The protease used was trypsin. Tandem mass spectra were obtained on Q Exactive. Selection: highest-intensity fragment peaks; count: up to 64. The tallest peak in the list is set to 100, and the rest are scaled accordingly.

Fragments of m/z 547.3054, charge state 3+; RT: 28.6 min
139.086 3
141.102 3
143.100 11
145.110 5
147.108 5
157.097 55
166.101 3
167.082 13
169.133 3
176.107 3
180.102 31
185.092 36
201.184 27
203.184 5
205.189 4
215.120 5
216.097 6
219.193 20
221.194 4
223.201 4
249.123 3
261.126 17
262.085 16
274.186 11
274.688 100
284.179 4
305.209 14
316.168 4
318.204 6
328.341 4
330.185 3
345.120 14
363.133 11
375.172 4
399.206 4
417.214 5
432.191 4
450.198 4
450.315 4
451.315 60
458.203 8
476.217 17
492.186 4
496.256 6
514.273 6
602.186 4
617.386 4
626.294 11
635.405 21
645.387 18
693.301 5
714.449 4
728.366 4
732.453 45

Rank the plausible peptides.
IM[Oxidation]NTFSVVPSPK[iTRAQ8plex]
Match probability: 99%

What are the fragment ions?
| m/z | ion |
|---|---|
| 274.688 | y2^2+ |
| 451.315 | y1 |
| 157.097 | internal PS-CO |
| 732.453 | y4 |
| 185.092 | internal PS |
| 635.405 | y3 |
| 261.126 | b2 |
| 476.217 | b4 |
| 262.085 | internal M[Oxidation]N |
| 345.120 | internal M[Oxidation]NT-H2O |
| 305.209 | whole tag |
| 167.082 | internal PS-H2O |
| 363.133 | internal M[Oxidation]NT |
| 458.203 | b4-H2O |
| 318.204 | y3^2+ |
| 216.097 | internal NT |
| 375.172 | b3 |
| 714.449 | y4-H2O |
| 617.386 | y3-H2O |
| 450.198 | internal NTFS |
| 249.123 | internal TF |

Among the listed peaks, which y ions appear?
y1, y2, y3 and y4.